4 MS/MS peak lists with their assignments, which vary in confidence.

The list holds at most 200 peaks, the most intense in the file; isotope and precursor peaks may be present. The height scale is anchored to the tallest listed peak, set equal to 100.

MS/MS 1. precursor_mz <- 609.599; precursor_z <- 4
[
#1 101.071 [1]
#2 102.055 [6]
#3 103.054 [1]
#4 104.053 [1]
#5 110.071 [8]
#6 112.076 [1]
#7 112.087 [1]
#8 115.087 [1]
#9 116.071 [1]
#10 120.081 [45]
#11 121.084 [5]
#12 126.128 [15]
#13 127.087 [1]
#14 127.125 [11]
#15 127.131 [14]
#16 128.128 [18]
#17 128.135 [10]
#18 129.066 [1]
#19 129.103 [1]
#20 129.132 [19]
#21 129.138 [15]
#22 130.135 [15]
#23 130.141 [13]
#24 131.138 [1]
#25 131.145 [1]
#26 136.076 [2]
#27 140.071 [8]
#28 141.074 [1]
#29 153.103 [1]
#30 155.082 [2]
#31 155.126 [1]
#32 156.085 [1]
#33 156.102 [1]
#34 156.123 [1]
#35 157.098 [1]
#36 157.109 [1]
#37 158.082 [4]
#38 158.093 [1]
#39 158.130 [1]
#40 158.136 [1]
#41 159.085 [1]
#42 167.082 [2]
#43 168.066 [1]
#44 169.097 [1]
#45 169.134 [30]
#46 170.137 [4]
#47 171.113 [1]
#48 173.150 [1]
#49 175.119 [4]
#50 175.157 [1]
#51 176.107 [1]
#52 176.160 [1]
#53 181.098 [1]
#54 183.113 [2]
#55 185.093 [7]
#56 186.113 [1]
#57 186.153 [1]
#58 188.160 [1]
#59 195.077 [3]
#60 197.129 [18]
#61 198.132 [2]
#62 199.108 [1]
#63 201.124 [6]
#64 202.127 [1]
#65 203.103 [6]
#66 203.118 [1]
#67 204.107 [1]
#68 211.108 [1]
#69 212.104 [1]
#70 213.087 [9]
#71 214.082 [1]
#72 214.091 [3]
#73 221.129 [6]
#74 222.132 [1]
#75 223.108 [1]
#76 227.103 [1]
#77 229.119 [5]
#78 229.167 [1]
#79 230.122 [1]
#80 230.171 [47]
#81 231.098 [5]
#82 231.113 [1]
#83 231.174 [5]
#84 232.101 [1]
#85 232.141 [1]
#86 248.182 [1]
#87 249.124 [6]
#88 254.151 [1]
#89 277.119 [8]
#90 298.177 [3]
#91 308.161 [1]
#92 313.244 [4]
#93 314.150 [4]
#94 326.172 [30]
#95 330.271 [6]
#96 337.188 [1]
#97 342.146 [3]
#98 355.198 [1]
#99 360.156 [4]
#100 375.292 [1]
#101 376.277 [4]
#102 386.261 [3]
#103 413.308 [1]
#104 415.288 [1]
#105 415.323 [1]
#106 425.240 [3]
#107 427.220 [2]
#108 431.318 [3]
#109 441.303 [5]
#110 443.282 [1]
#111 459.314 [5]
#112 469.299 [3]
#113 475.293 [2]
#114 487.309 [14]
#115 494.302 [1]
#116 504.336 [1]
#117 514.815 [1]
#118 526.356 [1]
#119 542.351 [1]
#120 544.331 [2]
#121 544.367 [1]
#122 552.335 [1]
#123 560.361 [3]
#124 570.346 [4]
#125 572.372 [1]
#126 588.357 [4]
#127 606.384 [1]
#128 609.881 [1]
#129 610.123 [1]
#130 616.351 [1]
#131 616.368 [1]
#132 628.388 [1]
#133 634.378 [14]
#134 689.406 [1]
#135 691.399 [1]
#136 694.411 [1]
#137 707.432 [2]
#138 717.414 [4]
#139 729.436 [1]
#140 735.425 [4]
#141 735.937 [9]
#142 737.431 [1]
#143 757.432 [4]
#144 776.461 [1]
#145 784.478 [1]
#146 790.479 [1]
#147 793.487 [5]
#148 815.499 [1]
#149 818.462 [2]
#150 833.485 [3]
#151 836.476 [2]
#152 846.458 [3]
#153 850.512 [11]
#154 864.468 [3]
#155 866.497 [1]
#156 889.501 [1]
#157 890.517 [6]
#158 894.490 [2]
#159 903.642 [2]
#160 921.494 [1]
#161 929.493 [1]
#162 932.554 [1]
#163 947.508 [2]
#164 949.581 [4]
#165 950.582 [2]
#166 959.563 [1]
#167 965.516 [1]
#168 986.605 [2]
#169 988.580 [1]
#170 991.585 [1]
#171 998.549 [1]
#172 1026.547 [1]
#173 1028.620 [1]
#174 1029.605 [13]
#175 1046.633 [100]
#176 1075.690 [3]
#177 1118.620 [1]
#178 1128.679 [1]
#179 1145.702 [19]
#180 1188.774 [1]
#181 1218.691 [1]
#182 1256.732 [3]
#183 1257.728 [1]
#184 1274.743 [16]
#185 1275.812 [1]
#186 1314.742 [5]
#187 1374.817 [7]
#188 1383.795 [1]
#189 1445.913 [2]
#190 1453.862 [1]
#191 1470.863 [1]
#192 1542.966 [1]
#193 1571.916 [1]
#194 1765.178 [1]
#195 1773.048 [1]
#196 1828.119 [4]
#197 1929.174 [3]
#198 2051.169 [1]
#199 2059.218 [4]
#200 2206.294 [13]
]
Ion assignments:
102.055: a1
112.087: immonium R-NH3
120.081: immonium F
121.084: immonium F isotope
126.128: reporter ion
127.125: reporter ion
127.131: reporter ion
128.128: reporter ion
128.135: reporter ion
129.103: internal-VG-CO
129.132: reporter ion
129.138: reporter ion
130.135: reporter ion
130.141: reporter ion
131.138: reporter ion
131.145: reporter ion
157.098: internal-VG
157.109: y1-H2O
158.093: y1-NH3
169.134: internal-PV-CO
170.137: internal-PV-CO isotope
171.113: internal-TP-CO
175.119: y1
181.098: internal-TP-H2O
197.129: internal-PV
198.132: internal-PV isotope
199.108: internal-TP
201.124: internal-VE-CO
202.127: internal-VE-CO isotope
203.103: a2
204.107: a2 isotope
211.108: internal-VE-H2O
213.087: b2-H2O
221.129: internal-TF-CO
222.132: internal-TF-CO isotope
229.119: internal-VE
230.122: internal-VE isotope
230.171: whole tag
231.098: b2
231.113: internal-TF-H2O
231.174: whole tag isotope
232.101: b2 isotope
232.141: y2
249.124: internal-TF
254.151: internal-PVG
277.119: internal-FE
298.177: internal-TPV
308.161: internal-PVE-H2O
326.172: internal-PVE
360.156: b3-H2O
415.288: internal-K(tmt)G
425.240: internal-PVEV
427.220: internal-TPVE
431.318: internal-K(tmt)T-CO
441.303: internal-K(tmt)T-H2O
459.314: internal-K(tmt)T
469.299: internal-EK(tmt)-H2O
475.293: y7^2+
487.309: internal-EK(tmt)
570.346: internal-EK(tmt)T-H2O
572.372: y3-NH3
588.357: internal-EK(tmt)T
616.368: internal-FEK(tmt)-H2O
634.378: internal-FEK(tmt)
735.425: b16^3+
735.937: y12^2+
776.461: y5-NH3
793.487: y5
815.499: internal-PVGGFK(tmt)
833.485: y6-NH3
836.476: a5
846.458: b5-H2O
850.512: y6
864.468: b5
932.554: y7-NH3
947.508: b6-H2O
949.581: y7
950.582: y7 isotope
965.516: b6
1029.605: y15^2+
1046.633: y8
1128.679: y9-NH3
1145.702: y9
1256.732: y10-H2O
1257.728: y10-H2O isotope
1274.743: y10
1470.863: y12
1571.916: y13
1929.174: y14
Likeliest peptide: ETFEK(tmt)TPVEVPVGGFK(tmt)GR 99%
Mods: a TMT 6/10/11-plex tag on K5 and a TMT 6/10/11-plex tag on K16
Bond coverage: 13 of 17

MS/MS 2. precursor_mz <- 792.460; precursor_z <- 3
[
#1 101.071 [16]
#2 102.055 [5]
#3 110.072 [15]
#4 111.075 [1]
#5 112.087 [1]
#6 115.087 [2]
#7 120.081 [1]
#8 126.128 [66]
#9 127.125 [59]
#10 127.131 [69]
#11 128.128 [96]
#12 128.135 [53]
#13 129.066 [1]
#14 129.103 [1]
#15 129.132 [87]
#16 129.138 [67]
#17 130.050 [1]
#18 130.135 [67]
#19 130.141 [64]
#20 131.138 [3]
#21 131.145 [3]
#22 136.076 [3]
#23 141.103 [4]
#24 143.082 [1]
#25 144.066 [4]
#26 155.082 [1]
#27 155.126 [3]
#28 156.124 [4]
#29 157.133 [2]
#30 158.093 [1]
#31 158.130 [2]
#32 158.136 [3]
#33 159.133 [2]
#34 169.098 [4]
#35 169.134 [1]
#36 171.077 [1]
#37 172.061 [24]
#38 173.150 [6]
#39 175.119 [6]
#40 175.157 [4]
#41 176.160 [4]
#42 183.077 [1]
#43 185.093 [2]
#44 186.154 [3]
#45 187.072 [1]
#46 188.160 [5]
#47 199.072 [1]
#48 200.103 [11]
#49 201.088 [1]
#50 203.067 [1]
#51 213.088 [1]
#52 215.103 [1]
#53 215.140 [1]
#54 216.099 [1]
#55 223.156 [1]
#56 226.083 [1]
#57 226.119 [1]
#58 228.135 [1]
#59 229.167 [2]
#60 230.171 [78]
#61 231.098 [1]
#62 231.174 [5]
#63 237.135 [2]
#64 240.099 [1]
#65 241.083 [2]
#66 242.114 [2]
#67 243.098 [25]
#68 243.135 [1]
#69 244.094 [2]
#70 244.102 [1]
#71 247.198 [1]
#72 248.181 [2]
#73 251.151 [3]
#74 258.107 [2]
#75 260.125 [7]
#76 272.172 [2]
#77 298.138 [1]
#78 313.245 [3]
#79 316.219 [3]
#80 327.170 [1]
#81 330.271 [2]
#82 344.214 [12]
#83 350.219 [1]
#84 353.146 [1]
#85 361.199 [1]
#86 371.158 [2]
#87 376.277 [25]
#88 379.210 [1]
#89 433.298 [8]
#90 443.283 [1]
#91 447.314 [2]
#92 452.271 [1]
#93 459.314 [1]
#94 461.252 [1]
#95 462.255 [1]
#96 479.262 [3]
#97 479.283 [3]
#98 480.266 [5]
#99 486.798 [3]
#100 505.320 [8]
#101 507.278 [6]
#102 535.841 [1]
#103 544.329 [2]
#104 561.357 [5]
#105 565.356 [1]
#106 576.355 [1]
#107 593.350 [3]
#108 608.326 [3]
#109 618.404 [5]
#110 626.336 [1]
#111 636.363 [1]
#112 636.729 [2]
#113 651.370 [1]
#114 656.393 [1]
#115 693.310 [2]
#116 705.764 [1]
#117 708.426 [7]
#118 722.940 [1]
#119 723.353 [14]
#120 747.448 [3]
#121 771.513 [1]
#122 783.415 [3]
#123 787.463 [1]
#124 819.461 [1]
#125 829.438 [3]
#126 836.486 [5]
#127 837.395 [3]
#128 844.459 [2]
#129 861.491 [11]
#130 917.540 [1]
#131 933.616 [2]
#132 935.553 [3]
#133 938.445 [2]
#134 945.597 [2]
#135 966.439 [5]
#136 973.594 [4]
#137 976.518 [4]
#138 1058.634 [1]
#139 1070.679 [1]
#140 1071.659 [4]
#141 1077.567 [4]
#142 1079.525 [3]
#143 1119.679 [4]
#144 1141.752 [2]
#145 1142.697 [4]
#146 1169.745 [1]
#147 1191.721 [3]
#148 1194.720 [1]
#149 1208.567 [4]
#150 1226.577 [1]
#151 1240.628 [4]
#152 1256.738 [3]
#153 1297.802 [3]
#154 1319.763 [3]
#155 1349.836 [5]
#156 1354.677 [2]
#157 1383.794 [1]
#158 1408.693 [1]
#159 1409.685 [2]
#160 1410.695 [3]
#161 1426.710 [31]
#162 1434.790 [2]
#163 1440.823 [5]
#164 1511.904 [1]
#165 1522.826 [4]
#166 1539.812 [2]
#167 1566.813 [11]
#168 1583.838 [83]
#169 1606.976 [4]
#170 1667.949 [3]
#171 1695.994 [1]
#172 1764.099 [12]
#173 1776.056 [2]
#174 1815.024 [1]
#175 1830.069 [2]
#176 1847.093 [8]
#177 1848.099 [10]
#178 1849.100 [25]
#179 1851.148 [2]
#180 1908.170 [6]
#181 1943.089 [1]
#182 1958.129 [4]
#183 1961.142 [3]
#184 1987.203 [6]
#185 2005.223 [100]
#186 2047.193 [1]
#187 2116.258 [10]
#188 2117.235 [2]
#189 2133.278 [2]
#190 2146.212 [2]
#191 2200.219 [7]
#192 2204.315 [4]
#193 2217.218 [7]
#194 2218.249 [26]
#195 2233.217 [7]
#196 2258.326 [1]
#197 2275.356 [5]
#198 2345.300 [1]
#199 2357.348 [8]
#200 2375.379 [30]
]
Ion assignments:
101.071: immonium Q
120.081: immonium F
126.128: reporter ion
127.125: reporter ion
127.131: reporter ion
128.128: reporter ion
128.135: reporter ion
129.132: reporter ion
129.138: reporter ion
130.135: reporter ion
130.141: reporter ion
131.138: reporter ion
131.145: reporter ion
230.171: whole tag
231.174: whole tag isotope
376.277: y1
433.298: y2
544.329: y3-NH3
561.357: y3
636.363: b5-H2O
708.426: y4
819.461: y5-NH3
836.486: y5
935.553: y6
1349.836: y8
1440.823: b10
1667.949: b12
1815.024: b13
1943.089: b14
2375.379: parent
Likeliest peptide: (tmt)-AAQPGSGK(succ)GK(tmt)VQFQGK(tmt) 35%

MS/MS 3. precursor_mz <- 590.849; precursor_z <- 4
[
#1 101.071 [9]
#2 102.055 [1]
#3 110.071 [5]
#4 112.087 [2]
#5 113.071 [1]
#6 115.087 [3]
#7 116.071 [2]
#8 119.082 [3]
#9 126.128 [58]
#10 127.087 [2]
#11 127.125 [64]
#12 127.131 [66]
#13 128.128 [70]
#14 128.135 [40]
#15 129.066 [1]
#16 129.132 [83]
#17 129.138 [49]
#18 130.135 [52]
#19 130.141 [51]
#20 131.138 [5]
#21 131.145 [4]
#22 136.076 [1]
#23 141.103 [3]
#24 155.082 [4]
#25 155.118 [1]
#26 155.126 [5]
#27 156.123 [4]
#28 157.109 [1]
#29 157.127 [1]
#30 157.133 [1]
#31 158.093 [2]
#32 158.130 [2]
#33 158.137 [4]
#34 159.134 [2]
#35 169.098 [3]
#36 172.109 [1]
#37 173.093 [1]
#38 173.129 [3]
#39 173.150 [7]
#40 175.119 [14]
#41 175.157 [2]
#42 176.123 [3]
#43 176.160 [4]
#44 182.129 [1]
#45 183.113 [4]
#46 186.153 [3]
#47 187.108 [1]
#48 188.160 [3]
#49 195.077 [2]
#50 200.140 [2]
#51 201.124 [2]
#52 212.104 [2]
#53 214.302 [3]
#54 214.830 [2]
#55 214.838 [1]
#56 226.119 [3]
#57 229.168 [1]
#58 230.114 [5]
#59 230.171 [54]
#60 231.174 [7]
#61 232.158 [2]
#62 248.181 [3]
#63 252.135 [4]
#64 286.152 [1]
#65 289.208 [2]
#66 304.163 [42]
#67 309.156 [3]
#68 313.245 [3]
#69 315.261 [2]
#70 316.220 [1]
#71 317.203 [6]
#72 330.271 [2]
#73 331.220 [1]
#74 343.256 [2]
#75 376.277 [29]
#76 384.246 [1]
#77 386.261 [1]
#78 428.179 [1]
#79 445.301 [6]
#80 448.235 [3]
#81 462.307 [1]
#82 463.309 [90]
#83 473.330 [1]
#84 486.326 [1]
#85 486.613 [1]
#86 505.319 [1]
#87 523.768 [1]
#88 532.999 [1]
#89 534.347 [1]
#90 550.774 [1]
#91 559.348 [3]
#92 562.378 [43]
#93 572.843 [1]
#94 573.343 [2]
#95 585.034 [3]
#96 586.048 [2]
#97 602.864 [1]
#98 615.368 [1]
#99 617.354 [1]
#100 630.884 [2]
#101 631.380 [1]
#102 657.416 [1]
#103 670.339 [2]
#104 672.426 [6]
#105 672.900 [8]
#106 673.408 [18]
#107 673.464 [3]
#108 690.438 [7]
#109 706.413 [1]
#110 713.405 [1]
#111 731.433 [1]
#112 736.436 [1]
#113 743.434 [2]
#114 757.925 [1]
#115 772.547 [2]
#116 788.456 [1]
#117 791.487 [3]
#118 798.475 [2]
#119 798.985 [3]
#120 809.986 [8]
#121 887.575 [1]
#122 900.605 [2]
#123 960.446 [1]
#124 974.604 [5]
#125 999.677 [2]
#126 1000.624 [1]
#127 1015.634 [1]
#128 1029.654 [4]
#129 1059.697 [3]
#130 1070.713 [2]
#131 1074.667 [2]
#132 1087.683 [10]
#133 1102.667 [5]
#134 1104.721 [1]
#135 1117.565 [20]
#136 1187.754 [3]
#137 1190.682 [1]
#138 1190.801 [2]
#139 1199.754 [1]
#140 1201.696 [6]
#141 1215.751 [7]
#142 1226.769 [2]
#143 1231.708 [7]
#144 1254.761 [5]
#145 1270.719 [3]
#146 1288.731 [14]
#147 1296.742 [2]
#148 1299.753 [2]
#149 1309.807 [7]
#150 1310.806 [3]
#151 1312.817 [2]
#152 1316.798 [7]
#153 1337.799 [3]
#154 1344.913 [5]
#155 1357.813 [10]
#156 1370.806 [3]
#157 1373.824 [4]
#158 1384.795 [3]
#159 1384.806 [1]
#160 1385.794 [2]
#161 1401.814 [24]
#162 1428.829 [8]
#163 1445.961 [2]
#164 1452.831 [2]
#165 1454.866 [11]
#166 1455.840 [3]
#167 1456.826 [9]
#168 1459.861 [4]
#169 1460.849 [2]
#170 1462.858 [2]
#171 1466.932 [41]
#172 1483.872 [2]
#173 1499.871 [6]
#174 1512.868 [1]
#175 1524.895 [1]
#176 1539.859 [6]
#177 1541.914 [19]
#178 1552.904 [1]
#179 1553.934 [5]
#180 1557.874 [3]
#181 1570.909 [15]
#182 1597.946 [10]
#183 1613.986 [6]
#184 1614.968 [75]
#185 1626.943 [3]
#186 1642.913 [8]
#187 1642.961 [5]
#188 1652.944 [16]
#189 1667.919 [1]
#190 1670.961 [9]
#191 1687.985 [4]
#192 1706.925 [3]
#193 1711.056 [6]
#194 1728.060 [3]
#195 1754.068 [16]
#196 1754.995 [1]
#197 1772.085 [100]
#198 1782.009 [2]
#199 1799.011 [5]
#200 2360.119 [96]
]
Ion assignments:
101.071: immonium Q
102.055: immonium E
126.128: reporter ion
127.125: reporter ion
127.131: reporter ion
128.128: reporter ion
128.135: reporter ion
129.132: reporter ion
129.138: reporter ion
130.135: reporter ion
130.141: reporter ion
131.138: reporter ion
131.145: reporter ion
173.129: a2
183.113: b2-H2O
201.124: b2
226.119: internal-GPA
230.171: whole tag
231.174: whole tag isotope
232.158: y2^2+
376.277: y1
445.301: y2-H2O
463.309: y2
562.378: y3
615.368: internal-K(tmt)QE
672.426: y4-H2O
672.900: b8^2+
673.408: y4-NH3
690.438: y4
713.405: b5-NH3
772.547: internal-GK(tmt)K(tmt)
791.487: y5
887.575: internal-DGK(tmt)K(tmt)
900.605: internal-GK(tmt)K(tmt)Q
1059.697: a6
1087.683: b6
1187.754: a7
1215.751: b7
1373.824: a9
1384.795: b9-NH3
1385.794: b9-NH3 isotope
1401.814: b9
1642.961: a12
1652.944: b12-H2O
1670.961: b12
1799.011: b13
Likeliest peptide: ISDGK(tmt)K(tmt)QEGPATQVSK(tmt) 99%
Mods: a TMT 6/10/11-plex tag on K5, a TMT 6/10/11-plex tag on K6 and a TMT 6/10/11-plex tag on K16
Bond coverage: 10 of 15

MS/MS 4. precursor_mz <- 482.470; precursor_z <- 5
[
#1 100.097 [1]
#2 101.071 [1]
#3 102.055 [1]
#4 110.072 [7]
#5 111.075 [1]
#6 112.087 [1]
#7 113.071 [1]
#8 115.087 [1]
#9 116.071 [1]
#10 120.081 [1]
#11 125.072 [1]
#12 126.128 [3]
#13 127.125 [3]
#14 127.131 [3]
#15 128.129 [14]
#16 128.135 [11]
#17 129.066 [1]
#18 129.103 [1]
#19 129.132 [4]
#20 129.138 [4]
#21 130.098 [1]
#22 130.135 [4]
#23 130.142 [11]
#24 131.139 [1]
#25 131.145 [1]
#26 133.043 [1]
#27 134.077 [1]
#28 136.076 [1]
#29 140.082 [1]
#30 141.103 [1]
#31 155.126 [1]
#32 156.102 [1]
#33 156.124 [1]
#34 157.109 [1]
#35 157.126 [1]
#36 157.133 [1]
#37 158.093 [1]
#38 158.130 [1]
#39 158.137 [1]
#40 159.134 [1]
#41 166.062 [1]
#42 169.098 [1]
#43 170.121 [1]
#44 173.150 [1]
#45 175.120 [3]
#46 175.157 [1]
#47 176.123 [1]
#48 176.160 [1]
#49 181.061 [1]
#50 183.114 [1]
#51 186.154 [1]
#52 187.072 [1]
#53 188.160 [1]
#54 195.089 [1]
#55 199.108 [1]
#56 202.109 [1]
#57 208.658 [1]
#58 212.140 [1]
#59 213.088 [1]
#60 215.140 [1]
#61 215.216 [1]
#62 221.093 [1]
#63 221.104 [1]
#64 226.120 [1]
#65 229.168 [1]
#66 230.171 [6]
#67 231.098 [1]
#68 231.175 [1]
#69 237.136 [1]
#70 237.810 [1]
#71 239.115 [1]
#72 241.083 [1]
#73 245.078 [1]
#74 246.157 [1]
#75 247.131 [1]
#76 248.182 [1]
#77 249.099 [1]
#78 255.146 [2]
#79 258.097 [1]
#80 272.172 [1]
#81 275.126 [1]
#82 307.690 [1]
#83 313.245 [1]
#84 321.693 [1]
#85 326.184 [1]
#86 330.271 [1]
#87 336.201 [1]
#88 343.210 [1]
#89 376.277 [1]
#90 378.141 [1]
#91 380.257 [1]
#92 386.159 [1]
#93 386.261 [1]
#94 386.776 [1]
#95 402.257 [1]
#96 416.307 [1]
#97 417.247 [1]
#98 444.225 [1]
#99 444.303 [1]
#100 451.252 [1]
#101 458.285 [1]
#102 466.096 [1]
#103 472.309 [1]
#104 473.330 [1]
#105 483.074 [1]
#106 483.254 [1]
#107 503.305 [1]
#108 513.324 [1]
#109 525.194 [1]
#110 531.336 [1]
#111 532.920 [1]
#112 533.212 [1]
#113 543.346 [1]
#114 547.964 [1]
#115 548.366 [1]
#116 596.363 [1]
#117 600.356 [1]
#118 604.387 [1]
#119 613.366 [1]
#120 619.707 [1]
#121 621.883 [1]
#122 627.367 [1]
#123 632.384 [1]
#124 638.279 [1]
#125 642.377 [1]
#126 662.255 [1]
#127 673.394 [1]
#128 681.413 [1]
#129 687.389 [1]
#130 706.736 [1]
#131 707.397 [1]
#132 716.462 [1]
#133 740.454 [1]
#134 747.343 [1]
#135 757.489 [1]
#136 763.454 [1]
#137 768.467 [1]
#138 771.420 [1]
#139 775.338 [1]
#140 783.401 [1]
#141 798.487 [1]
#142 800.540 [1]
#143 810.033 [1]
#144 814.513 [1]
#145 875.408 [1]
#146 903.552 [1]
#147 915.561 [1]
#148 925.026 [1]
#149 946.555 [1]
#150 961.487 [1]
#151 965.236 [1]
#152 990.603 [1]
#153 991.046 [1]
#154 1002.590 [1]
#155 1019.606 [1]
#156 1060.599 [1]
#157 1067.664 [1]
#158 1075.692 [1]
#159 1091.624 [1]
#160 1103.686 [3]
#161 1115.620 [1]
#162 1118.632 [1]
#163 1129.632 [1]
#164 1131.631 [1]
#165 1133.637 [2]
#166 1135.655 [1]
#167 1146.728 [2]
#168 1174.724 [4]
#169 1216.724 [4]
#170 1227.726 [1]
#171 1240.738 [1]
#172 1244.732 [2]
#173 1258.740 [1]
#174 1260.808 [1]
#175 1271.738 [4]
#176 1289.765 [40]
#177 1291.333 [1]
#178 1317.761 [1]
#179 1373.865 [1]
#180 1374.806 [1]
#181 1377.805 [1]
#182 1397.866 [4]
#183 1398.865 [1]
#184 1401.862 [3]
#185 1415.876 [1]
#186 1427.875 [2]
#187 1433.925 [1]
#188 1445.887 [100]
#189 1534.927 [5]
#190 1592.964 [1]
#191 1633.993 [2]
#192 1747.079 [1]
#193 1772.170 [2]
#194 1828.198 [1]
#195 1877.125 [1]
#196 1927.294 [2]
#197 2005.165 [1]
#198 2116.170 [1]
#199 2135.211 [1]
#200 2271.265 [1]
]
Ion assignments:
102.055: immonium E
110.072: immonium H
111.075: immonium H isotope
112.087: immonium R-NH3
126.128: reporter ion
127.125: reporter ion
127.131: reporter ion
128.129: reporter ion
128.135: reporter ion
129.132: reporter ion
129.138: reporter ion
130.135: reporter ion
130.142: reporter ion
131.139: reporter ion
131.145: reporter ion
157.109: y1-H2O
158.093: y1-NH3
175.120: y1
176.123: y1 isotope
230.171: whole tag
231.175: whole tag isotope
247.131: a2
275.126: b2
386.159: b3-H2O
417.247: y3
533.212: b4
662.255: b5
747.343: a6
775.338: b6
903.552: y5
1260.808: y6
1397.866: y7
1398.865: y7 isotope
1534.927: y8
1633.993: y9
1747.079: y10
2005.165: y12
2271.265: y14
Likeliest peptide: HHEEEIVHHK(tmt)K(tmt)EIER 90%
Mods: a TMT 6/10/11-plex tag on K10 and a TMT 6/10/11-plex tag on K11
Bond coverage: 12 of 14

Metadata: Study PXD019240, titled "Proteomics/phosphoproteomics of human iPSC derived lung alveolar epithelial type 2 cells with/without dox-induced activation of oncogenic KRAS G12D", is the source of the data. The sample originates from Homo sapiens. Human iPSC-derived alveolar epithelial type 2 cells (iAEC2s) engineered with a doxycycline-inducible oncogenic KRAS G12D cassette were used to model the earliest events of lung adenocarcinoma initiation. Dox-exposed and vehicle-exposed cells were compared by TMT-labelled deep proteomics and phosphoproteomics; all eight samples were pooled in one TMT set, so every run holds both conditions. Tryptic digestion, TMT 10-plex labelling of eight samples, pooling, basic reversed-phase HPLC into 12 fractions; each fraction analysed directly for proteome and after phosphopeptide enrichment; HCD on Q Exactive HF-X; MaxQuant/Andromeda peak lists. The digesting enzyme was trypsin. The instrument used was Q Exactive HF-X. Charge deconvolution was applied to those fragments whose charge was readable.